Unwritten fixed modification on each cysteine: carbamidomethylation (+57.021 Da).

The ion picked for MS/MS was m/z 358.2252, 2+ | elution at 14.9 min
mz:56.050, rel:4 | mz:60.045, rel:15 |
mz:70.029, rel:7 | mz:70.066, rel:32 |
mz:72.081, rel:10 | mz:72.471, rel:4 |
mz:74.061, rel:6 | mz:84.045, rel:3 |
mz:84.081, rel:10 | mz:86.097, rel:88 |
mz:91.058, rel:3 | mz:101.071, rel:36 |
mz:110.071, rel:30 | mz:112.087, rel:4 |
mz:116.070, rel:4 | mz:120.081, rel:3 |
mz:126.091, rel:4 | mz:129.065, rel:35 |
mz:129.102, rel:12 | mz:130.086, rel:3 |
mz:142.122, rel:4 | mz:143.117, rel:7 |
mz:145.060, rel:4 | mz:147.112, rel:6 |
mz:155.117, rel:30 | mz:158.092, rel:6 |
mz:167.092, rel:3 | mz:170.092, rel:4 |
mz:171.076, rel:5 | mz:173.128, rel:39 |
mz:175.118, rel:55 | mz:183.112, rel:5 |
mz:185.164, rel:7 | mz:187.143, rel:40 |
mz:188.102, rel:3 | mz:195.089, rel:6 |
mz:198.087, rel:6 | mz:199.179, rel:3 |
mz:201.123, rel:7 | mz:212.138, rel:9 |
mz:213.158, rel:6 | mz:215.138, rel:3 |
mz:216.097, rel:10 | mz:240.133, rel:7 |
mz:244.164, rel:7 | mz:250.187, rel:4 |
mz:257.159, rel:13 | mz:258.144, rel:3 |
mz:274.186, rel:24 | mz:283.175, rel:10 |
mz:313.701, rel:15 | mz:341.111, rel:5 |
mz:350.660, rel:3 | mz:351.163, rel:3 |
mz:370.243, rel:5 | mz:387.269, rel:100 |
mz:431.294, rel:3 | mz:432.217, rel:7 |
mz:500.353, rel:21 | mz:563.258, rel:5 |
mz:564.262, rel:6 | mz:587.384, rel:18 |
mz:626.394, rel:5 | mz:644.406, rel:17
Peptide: AGSIIVR (very high, 99%)
Mods: none
Theoretical neutral mass: 714.4388 Da
Error: -4.2 ppm
Matched intensity: 65%
Bond coverage: 6 of 6
Protein match: Large ribosomal subunit protein bL27 (rpmA, A0A0K2G8Y6)
Organism: Nitrospira moscoviensis
Order taken from the database: none
Peak identities: 60.045 is immonium S, 72.081 is immonium V, 86.097 is immonium L/I, 101.071 is a2, 112.087 is immonium R-NH3, 129.065 is b2, 145.060 is internal GS, 158.092 is y1-NH3, 173.128 is internal SI-CO, 175.118 is y1, 183.112 is internal SI-H2O, 185.164 is internal IV-CO, 188.102 is a3, 198.087 is b3-H2O, 201.123 is internal SI, 213.158 is internal IV, 216.097 is b3, 240.133 is internal GSI-H2O, 257.159 is y2-NH3, 258.144 is internal GSI, 274.186 is y2, 313.701 is y6-H2O^2, 370.243 is y3-NH3, 387.269 is y3, 500.353 is y4, 587.384 is y5, 626.394 is y6-H2O, 644.406 is y6

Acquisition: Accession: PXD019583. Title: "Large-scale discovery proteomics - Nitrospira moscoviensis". The sample was taken from Nitrospira moscoviensis. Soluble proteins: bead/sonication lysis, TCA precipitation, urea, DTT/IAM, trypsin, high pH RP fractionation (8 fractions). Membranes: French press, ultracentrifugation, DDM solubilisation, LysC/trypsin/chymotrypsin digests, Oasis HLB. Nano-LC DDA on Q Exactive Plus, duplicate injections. The digest was prepared with trypsin.